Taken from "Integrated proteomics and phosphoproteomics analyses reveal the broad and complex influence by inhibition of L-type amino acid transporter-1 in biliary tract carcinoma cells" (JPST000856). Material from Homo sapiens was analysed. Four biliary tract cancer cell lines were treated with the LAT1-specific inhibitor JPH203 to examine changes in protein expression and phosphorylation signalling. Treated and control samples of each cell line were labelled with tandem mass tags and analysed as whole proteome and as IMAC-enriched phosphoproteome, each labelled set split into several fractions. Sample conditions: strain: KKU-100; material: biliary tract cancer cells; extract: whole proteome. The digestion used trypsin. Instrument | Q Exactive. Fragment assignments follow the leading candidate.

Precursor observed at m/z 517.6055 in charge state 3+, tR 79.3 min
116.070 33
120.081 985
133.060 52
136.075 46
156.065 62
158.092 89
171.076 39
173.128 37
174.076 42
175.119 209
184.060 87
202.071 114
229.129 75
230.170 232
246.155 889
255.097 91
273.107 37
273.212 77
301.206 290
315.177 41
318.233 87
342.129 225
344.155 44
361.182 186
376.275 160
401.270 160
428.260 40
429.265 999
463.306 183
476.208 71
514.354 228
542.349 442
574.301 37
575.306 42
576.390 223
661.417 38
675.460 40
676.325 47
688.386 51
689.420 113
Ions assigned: 175.119: y1+; 246.155: y2+; 361.182: y3+; 476.208: y4+; 676.325: y6+; 301.206: b1+; 429.265: b2+; 542.349: b3+; 689.420: b4+; 158.092: y1-NH3+; 229.129: y2-NH3+; 344.155: y3-NH3+; 273.212: a1+; 401.270: a2+; 514.354: a3+; 661.417: a4+; 120.081: F immonium; 230.170: intact tag
Putative IDs: {"[+229.1629]-AQIFAN[+0.9840]TVDN[+0.9840]AR": "strong, 95%"}
PTMs: a TMT 6/10/11-plex tag on the N-terminus, deamidation on N6 and deamidation on N10 | Molecular formula: C64[13C]4H108N17[15N]O23 | Theoretical neutral mass: 1549.7939 Da | Precursor error: +0.5 ppm | Backbone bonds with an ion: 9 of 11 | Residues whose order the peaks leave open: A5-N6, T7-V8